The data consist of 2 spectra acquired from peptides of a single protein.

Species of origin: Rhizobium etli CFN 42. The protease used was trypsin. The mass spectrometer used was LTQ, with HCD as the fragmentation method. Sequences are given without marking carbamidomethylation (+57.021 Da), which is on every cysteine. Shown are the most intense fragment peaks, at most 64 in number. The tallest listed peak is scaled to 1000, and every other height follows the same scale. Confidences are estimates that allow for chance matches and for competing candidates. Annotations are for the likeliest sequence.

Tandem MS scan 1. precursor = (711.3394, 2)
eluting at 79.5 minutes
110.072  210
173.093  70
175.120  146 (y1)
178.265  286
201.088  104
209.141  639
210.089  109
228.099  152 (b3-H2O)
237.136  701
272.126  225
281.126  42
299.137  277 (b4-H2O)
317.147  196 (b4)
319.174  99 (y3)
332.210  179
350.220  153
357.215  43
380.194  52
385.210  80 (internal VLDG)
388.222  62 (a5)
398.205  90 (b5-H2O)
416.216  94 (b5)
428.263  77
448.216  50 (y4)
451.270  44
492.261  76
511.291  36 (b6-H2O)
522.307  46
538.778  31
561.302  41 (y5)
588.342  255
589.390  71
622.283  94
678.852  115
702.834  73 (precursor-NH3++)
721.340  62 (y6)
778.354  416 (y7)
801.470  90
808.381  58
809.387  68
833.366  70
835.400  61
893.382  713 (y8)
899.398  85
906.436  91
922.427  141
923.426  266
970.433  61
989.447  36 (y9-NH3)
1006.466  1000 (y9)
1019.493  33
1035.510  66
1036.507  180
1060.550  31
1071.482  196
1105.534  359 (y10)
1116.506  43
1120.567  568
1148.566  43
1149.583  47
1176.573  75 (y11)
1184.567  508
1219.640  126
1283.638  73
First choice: GSTAVLDGCIEGSR
Match probability: 99%
Apparently also in the isolation window: HVITAYEDLGM[+15.9949]R (2+, m/z 710.85): b2 237.14, b3 350.22, b4 451.27, y4 492.26, b5 522.31, y7 899.40, y8 970.43, y9 1071.48, y10 1184.57, y11 1283.64

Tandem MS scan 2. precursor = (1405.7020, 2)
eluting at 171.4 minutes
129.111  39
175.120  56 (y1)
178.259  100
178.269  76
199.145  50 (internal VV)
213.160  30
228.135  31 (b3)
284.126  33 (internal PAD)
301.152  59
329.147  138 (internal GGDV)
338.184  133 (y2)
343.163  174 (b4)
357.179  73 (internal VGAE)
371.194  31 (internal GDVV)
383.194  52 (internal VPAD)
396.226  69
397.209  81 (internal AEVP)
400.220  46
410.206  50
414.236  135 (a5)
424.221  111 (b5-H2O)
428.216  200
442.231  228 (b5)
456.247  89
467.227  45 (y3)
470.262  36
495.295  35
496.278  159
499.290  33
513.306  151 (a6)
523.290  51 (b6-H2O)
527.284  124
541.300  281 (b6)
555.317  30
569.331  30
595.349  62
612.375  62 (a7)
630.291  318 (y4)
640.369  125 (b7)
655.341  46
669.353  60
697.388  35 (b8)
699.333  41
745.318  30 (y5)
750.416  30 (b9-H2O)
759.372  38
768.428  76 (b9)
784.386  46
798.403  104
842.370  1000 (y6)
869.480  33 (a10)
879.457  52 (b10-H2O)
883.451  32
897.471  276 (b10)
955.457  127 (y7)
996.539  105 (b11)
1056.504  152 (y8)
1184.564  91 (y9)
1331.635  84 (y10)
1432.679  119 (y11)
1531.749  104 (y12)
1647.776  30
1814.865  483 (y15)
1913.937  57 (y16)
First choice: LGGDVVVGAEVPADVTFQTIPDYEYR
Match probability: 99%

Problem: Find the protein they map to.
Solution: Hypothetical conserved protein (RHE_CH03012, Q2K5V7).

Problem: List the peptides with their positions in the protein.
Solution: GSTAVLDGCIEGSR (52-65), LGGDVVVGAEVPADVTFQTIPDYEYR (157-182).

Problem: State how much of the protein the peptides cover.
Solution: Coverage = 40/205 residues = 20%.